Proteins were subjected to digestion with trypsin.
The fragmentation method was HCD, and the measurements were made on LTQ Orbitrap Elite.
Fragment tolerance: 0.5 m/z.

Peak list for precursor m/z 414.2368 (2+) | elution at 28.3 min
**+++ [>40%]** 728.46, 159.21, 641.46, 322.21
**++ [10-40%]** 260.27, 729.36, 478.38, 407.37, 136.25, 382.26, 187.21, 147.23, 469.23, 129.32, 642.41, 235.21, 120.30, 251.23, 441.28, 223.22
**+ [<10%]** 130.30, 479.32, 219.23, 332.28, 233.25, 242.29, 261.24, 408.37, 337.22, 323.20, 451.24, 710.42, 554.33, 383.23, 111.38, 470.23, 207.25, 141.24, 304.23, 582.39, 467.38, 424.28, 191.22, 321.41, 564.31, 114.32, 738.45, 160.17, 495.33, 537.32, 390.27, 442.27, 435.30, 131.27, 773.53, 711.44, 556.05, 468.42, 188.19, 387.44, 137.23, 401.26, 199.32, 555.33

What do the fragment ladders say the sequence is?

Taking the precursor at m/z 414.2368 with its charge of 2+, we get a neutral mass of 826.459 Da.

y ladder (C-terminus first), start = water + proton (19.018):
y1 147.23: +128.21 = K/Q
y2 260.27: +113.04 = L/I
y3 407.37: +147.10 = F
y4 478.38: +71.01 = A
y5 641.46: +163.08 = Y
y6 728.46: +87.00 = S
Going from the last y ion to the whole peptide (MH+): 99.01 = V

The match is VSYAFLK (calculated mass 826.459 Da). The steps do not tell L from I or K from Q, so the letters chosen there are not shown by the ladders.

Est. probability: 0.99
Matched peaks: 120.30: immonium F, 136.25: immonium Y, 147.23: y1, 159.21: a2, 187.21: b2, 242.29: y2-H2O, 260.27: y2, 321.41: y5²⁺, 322.21: a3, 332.28: b3-H2O, 390.27: y3-NH3, 407.37: y3, 408.37: y3 iso1, 478.38: y4, 479.32: y4 iso1, 641.46: y5, 642.41: y5 iso1, 710.42: y6-H2O, 728.46: y6, 729.36: y6 iso1